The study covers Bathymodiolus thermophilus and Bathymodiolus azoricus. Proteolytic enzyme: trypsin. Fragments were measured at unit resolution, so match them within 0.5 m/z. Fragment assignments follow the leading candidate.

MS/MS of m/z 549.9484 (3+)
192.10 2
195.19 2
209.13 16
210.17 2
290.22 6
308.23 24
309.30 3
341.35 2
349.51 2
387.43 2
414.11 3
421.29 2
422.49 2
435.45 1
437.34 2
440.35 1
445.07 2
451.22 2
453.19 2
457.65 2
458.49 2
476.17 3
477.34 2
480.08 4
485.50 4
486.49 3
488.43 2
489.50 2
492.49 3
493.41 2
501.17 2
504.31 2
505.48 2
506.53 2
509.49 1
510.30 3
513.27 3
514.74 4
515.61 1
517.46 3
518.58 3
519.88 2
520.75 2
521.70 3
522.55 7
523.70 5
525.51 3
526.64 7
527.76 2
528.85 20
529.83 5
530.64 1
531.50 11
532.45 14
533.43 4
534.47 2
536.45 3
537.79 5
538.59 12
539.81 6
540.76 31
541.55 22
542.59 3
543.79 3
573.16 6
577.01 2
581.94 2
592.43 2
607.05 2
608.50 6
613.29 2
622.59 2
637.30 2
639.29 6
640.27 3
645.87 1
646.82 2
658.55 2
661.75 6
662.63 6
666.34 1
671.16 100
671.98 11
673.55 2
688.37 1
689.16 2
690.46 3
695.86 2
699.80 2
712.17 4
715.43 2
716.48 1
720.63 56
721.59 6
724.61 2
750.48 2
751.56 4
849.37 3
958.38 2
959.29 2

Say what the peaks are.
- y6, 715.43
- y8, 958.38
- y12^2, 671.16
- y13^2, 720.63
- b2, 209.13
- b3, 308.23
- b5, 504.31
- b7, 690.46
- b10^2, 531.50
- b14^2, 751.56

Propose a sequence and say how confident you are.
1. AHVPVSVNEQM[+15.9949]VGHK, 0.99

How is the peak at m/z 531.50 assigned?
The ion at m/z 531.50 is b10^2, corresponding to the first 10 residues (AHVPVSVNEQ), charge 2+.

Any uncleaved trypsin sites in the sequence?
No missed sites.